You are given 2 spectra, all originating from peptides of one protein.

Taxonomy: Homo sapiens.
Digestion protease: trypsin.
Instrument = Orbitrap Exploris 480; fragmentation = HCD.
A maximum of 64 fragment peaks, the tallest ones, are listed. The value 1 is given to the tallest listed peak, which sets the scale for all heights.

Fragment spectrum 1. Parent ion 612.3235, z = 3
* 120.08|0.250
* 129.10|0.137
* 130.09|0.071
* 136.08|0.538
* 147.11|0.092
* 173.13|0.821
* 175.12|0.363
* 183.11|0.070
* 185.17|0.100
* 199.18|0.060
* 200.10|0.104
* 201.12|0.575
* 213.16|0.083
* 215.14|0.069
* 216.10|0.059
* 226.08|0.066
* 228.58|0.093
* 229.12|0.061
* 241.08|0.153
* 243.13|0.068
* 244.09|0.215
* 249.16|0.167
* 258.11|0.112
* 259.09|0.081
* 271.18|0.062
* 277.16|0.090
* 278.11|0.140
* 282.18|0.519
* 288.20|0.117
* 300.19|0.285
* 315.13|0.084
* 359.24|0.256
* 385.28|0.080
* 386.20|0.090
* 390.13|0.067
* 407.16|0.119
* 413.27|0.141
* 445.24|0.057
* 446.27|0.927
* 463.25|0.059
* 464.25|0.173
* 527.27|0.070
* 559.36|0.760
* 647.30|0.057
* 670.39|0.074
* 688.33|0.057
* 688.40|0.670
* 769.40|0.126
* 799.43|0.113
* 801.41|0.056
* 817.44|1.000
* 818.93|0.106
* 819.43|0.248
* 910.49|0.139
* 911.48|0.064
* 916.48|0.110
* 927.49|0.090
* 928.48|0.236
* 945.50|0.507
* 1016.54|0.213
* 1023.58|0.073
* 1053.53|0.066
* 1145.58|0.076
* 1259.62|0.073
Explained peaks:
y1 +R 175.12
y2 +L 288.20
y3 +A 359.24
y4 +S 446.27
y5 +L 559.36
y6 +E 688.40
y7 +E 817.44
y8 +Q 945.50
y9 +A 1016.54
y10 +E 1145.58
y11 +N 1259.62
b2 +LS 201.12
b3 +V 300.19
b4 +L 413.27
b7 +YNE 819.43
y2-NH3 271.18
y6-H2O 670.39
y7-H2O 799.43
y8-H2O 927.49
y8-NH3 928.48
y8-H2O²⁺ 464.25
b2-H2O 183.11
b3-H2O 282.18
b7-H2O 801.41
a2 173.13
a4 385.28
int VL-CO 185.17
int AQ 200.10
int VL 213.16
int EL-CO 215.14
int NE-CO 216.10
int NE-H2O 226.08
int EE-H2O 241.08
int EL 243.13
int NE 244.09
int LY-CO 249.16
int QE 258.11
int EE 259.09
int LY 277.16
int YN 278.11
int NEA 315.13
int YNE 407.16
int SVLY 463.25
immonium Y 136.08
Top hit: LSVLYNEAQEELSALR (prob. 99%)

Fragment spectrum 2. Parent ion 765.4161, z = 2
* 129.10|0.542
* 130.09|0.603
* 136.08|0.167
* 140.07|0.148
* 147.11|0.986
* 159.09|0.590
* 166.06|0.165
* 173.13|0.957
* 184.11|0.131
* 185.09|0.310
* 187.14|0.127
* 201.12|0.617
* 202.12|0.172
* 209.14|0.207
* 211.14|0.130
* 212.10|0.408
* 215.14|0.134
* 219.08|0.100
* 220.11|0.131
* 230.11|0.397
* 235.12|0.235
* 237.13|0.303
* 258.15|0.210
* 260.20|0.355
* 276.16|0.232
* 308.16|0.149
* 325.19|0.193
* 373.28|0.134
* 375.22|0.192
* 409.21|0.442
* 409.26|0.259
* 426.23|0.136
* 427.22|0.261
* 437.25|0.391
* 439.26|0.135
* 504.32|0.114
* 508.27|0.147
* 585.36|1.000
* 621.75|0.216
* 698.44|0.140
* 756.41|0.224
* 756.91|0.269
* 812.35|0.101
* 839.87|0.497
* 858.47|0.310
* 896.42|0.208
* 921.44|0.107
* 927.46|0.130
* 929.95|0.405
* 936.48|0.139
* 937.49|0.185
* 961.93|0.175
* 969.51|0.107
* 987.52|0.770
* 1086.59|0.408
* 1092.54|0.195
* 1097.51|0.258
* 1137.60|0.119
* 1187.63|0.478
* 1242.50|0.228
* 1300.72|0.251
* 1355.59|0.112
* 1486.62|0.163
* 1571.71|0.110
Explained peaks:
y1 +K 147.11
y2 +E 276.16
y3 +V 375.22
y5 +PL 585.36
y6 +L 698.44
y7 +C[Carbamidomethyl] 858.47
y8 +E 987.52
y9 +V 1086.59
y10 +T 1187.63
y11 +L 1300.72
b2 +QT 230.11
y1-H2O 129.10
y1-NH3 130.09
y2-H2O 258.15
y8-H2O 969.51
b2-H2O 212.10
b3-H2O 325.19
b4-H2O 426.23
b4-NH3 427.22
b8-H2O 927.46
b10-H2O 1137.60
a2 202.12
prec-H2O²⁺ 756.41
int TV-CO 173.13
int TL-CO 187.14
int TV 201.12
int LP 211.14
int TL 215.14
int PLVE 439.26
prec-H2O²⁺ iso1 756.91
Top hit: QTLTVEC[Carbamidomethyl]LPLVEK (prob. 99%)

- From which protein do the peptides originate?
  Centrosomal protein of 135 kDa (CEP135, Q66GS9).

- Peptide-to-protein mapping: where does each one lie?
  QTLTVECLPLVEK (23-35), LSVLYNEAQEELSALR (536-551).

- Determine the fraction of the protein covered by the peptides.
  29 of the 1140 residues, or 3%.